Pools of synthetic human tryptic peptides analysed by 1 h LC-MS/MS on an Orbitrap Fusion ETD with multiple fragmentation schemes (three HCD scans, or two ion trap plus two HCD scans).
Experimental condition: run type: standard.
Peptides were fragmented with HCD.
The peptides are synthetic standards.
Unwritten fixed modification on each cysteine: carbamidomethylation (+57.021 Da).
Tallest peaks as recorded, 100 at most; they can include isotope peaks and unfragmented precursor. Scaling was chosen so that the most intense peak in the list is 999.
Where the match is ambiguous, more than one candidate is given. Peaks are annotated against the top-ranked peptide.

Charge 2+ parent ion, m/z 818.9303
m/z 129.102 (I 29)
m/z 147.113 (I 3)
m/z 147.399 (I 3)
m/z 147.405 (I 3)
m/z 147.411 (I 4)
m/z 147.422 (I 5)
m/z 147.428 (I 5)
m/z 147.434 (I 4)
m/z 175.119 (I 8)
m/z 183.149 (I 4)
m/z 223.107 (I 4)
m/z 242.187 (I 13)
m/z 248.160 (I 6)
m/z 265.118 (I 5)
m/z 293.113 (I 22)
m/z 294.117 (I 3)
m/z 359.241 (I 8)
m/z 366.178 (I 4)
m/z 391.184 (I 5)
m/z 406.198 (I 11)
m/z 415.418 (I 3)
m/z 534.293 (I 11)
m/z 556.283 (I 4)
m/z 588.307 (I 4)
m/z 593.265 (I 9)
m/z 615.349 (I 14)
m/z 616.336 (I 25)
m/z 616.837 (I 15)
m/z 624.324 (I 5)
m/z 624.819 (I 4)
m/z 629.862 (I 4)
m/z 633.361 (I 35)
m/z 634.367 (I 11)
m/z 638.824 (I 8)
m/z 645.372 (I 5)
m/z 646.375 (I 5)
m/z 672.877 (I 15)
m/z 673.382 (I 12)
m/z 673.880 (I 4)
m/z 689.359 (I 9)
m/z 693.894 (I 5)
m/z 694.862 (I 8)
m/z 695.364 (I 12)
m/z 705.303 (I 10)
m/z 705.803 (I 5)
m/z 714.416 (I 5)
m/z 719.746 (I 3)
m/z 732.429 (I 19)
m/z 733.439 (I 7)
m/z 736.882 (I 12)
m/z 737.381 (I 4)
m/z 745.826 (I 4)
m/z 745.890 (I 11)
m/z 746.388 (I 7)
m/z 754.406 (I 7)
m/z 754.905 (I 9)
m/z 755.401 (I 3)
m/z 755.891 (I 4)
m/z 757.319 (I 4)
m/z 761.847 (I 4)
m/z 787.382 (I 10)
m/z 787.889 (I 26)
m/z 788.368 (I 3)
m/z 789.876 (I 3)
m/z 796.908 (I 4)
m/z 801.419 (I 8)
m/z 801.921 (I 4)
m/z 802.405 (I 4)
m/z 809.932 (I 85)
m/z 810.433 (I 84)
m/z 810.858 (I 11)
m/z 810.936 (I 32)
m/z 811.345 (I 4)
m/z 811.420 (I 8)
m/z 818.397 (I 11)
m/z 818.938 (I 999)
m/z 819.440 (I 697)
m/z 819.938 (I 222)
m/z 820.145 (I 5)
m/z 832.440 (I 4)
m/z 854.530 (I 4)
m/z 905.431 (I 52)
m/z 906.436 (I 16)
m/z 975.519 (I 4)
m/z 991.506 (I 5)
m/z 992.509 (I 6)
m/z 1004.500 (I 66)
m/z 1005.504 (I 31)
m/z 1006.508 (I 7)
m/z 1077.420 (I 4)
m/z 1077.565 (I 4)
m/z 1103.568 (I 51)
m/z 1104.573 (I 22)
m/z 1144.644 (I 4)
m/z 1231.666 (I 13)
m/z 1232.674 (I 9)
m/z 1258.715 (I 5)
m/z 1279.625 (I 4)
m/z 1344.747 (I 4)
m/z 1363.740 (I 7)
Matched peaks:
m/z 175.119: y1
m/z 359.241: y3
m/z 588.307: y5
m/z 689.359: y6
m/z 905.431: y8
m/z 1004.500: y9
m/z 1103.568: y10
m/z 1231.666: y11
m/z 616.336: y11++
m/z 1344.747: y12
m/z 672.877: y12++
m/z 754.406: y13++
m/z 293.113: b2
m/z 406.198: b3
m/z 534.293: b4
m/z 633.361: b5
m/z 732.429: b6
m/z 745.890: y13-NH3++
m/z 615.349: b5-H2O
m/z 714.416: b6-H2O
m/z 265.118: a2
m/z 809.932: prec-H2O++
m/z 242.187: int(LK)
m/z 294.117: b2 13C
m/z 616.837: y11++ 13C
m/z 634.367: b5 13C
m/z 673.382: y12++ 13C
m/z 673.880: y12++ 13C2
m/z 733.439: b6 13C
m/z 746.388: y13-NH3++ 13C
m/z 754.905: y13++ 13C
m/z 755.401: y13++ 13C2
m/z 810.433: prec-H2O++ 13C
m/z 810.936: prec-H2O++ 13C2
m/z 906.436: y8 13C
m/z 1005.504: y9 13C
m/z 1006.508: y9 13C2
m/z 1104.573: y10 13C
m/z 1232.674: y11 13C
Hits:
* EYLKVVSETNDAIR - 0.99
PTMs: none
Formula: C71H117N19O25
Calculated mass: 1635.8468 Da
Intensity explained: 25%
Stretches of unproven order: S7-E8, N10-D11, A12-I13